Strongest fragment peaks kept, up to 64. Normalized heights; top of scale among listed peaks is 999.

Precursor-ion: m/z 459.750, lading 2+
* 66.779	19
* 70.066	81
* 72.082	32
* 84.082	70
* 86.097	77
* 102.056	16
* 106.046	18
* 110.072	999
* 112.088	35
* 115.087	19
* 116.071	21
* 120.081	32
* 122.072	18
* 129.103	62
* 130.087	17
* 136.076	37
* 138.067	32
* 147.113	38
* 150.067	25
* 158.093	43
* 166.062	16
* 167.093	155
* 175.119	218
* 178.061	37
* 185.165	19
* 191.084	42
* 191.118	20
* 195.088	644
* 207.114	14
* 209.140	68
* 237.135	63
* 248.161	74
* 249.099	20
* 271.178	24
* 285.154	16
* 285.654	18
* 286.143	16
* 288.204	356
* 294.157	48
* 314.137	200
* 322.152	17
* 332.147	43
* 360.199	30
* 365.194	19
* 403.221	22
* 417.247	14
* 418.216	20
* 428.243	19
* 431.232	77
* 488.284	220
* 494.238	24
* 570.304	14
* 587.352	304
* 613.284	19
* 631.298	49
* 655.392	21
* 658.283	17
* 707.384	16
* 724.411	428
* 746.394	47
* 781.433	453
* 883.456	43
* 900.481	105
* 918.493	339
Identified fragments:
mz,ion
175.119,y1 +R
288.204,y2 +L
417.247,y3 +E
488.284,y4 +A
587.352,y5 +V
724.411,y6 +H
781.433,y7 +G
195.088,b2 +HG
332.147,b3 +H
631.298,b6 +VAE
158.093,y1-17
271.178,y2-17
707.384,y6-17
314.137,b3-18
613.284,b6-18
167.093,a2
918.493,p
209.140,int HV-28
237.135,int HV
294.157,int GHV
365.194,int GHVA
72.082,Imm-V
86.097,Imm-L/I
102.056,Imm-E
110.072,Imm-H
112.088,Imm-R-17
Shortlist:
1. HGHVAELR (confidence 99%)
Theoretical neutral mass: 917.4831 Da
Explained intensity: 80%
Backbone bonds with an ion: 7 of 7
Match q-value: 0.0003
Protein's organism: Streptomyces rimosus
Neutral mass: 917.485 Da

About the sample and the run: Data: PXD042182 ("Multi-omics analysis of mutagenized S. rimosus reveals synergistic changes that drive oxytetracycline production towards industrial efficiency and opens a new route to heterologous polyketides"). Sample species: Streptomyces rimosus subsp. rimosus. Recorded for this sample: material: cells. The enzyme used for digestion was trypsin. Instrument | Q Exactive HF. Charge deconvolution was applied to those fragments whose charge was readable.